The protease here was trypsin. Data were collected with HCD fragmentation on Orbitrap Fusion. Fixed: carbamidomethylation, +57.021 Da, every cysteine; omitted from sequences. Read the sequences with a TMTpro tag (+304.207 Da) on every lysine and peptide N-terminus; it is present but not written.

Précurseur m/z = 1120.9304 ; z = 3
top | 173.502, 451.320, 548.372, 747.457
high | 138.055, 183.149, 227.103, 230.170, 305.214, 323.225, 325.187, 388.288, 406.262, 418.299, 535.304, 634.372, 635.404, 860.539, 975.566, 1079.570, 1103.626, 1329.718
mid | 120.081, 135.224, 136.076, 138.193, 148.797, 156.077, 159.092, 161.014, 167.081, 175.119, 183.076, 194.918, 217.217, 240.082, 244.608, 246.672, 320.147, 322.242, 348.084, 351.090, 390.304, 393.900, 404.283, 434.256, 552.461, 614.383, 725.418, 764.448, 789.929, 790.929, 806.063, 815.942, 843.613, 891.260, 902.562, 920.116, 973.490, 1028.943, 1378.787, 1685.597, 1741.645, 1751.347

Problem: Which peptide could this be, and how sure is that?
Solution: TEVLLDQPEIWGSGQPINPSMESPK (0.99)

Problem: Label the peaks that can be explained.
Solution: [(451.320, "y1"), (548.372, "y2"), (635.404, "y3"), (764.448, "y4"), (1079.570, "y7"), (406.262, "b1"), (535.304, "b2"), (634.372, "b3"), (747.457, "b4"), (860.539, "b5"), (975.566, "b6"), (1103.626, "b7"), (1329.718, "b9"), (325.187, "internal PIN"), (159.092, "immonium W"), (305.214, "intact tag")]

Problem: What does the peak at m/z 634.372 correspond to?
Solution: m/z 634.372 is identified as b3, representing the first 3 residues (TEV), charge 1+.

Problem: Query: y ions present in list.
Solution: y1, y2, y3, y4 and y7.